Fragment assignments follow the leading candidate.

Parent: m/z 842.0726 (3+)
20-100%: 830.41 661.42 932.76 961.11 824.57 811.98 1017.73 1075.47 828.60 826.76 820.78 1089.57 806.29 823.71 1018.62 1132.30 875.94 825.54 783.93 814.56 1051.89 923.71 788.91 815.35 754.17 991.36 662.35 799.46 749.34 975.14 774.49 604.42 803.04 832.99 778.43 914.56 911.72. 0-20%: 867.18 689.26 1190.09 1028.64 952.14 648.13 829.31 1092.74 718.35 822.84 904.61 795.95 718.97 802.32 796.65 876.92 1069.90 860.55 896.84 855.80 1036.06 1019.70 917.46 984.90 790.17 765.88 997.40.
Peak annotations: 604.42 y5; 661.42 y6 +G; 774.49 y7 +I; 1089.57 y10 +ADE; 1069.90 y19 2+; 754.17 b14 2+; 875.94 b16 2+ +DE; 932.76 b17 2+ +I; 961.11 b18 2+ +G; 1017.73 b19 2+ +L; 1075.47 b20 2+ +D; 1132.30 b21 2+ +N; 662.35 y6 isotope
Best candidate: LSGEDRYETSLAIADEIGLDNDK
Estimated probability: 90%
Chemical formula: C106H170N28O43 | Monoisotopic mass: 2523.1977 Da | Intensity explained: 29% | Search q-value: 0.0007 | Protein match: Precursor of the S-layer proteins (slpA, Q183M8) | Taxon: Clostridioides difficile | Precursor neutral mass: 2523.196 Da

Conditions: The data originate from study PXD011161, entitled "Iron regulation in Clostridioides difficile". Sample source (organism): Clostridioides difficile 050-P50-2011. Conditions of this sample: material: cells (cytoplasmic proteome); genotype: wild type; treatment: low iron; dose: 0.2 µM iron; time: exponential growth phase; medium: Clostridium difficile minimal medium (CDMM). Proteins were digested with trypsin. Acquired on LTQ Orbitrap Elite with CID. Fragments were measured at unit resolution, so match them within 0.5 m/z.